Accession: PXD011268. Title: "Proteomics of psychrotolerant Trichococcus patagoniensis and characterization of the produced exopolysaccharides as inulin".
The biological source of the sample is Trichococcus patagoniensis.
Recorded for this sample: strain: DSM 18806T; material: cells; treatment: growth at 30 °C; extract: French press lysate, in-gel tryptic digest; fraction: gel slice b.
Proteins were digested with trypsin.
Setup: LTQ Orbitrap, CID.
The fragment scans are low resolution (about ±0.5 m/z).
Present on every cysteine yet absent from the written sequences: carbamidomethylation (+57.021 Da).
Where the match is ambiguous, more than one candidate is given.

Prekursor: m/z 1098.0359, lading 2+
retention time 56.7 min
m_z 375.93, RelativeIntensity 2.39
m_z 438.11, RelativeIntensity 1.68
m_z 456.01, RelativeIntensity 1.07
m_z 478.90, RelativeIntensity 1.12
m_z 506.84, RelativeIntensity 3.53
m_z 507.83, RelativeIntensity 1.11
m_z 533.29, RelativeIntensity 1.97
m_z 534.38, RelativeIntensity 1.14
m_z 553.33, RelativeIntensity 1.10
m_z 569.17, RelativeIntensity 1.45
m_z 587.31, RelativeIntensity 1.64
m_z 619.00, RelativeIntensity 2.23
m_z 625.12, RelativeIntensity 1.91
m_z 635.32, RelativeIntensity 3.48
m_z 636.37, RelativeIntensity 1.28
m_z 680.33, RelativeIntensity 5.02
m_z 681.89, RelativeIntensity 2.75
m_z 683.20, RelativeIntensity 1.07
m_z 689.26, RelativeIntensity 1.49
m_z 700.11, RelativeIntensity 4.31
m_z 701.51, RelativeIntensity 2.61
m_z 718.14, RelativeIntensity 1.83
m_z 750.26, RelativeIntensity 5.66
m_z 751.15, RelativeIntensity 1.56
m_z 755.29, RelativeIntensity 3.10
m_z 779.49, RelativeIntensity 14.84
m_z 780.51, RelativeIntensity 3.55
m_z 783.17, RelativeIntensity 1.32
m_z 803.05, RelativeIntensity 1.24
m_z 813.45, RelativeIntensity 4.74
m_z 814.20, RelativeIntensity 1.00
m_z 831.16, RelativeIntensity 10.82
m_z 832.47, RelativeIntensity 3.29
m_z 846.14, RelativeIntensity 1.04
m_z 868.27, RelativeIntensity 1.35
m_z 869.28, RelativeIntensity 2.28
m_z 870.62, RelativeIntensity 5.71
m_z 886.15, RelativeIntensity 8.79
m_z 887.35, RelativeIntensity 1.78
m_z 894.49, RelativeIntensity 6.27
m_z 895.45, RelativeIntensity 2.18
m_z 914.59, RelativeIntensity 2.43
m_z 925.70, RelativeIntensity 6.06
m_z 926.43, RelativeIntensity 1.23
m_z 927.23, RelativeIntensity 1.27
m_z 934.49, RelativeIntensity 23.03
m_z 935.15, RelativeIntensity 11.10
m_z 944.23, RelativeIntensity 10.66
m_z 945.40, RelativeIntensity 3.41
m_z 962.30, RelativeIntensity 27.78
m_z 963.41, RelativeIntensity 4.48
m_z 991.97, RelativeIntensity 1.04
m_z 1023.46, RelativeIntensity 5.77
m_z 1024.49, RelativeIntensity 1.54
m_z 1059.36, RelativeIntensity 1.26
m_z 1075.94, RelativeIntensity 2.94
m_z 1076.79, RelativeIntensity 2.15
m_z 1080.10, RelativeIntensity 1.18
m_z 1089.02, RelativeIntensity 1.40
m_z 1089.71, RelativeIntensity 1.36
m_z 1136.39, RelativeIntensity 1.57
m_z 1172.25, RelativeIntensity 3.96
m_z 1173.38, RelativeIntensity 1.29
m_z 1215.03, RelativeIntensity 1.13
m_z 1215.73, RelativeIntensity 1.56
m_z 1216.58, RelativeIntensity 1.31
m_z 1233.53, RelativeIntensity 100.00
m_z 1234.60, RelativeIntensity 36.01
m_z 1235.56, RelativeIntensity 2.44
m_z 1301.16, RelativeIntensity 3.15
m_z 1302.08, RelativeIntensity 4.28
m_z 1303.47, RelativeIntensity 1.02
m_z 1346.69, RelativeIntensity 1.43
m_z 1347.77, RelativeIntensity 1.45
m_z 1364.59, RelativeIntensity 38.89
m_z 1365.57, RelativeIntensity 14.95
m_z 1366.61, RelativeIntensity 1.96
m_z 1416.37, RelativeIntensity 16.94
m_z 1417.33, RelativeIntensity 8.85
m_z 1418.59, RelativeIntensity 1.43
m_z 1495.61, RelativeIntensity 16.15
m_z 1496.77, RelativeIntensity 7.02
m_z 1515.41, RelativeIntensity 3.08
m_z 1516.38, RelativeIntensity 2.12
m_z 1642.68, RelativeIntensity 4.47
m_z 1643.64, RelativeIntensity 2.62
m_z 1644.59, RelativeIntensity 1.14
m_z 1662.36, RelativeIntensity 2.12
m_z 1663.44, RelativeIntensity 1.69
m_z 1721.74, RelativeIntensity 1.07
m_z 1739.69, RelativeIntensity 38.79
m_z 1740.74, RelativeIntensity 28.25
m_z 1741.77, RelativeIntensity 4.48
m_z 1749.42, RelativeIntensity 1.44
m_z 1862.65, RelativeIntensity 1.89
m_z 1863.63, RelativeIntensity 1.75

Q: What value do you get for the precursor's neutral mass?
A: The m/z less the proton mass (1.00728), all multiplied by 2, is 2194.057 Da.

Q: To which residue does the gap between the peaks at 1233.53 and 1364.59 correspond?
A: Peak-to-peak difference 131.06; matches methionine (M), residue mass 131.04.

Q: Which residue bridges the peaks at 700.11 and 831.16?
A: The observed gap, 131.05, agrees with the residue mass of methionine (M), 131.04.

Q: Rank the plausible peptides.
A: (-17.03)-QTDKPFMMPIEDVFSITGR (very strong, 99%)

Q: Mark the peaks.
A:
y11: 1233.53
y12: 1364.59
y15: 1739.69
y11 iso1: 1234.60
y15 iso1: 1740.74
b8: 962.30
y16++ or a8: 934.49
b12: 1416.37
y13: 1495.61
y12 iso1: 1365.57
y7: 779.49
b7: 831.16
b8-H2O: 944.23
b12 iso1: 1417.33
y13 iso1: 1496.77
y8: 894.49
y9: 1023.46
y15++: 870.62
y6: 680.33
b8 iso1: 963.41
y14: 1642.68
b6: 700.11
b10: 1172.25
y7 iso1: 780.51
b13: 1515.41
y14 iso1: 1643.64
y8 iso1: 895.45
b13 iso1: 1516.38
y9 iso1: 1024.49
b10 iso1: 1173.38

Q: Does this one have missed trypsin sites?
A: None were missed.

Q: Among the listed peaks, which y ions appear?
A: y6, y7, y8, y9, y11, y12, y13, y14 and y15.

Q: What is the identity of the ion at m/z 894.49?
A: The annotation at m/z 894.49 is y8, which stands for the last 8 residues (DVFSITGR), charge 1+.

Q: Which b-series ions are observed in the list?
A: b6, b7, b8, b10, b12 and b13.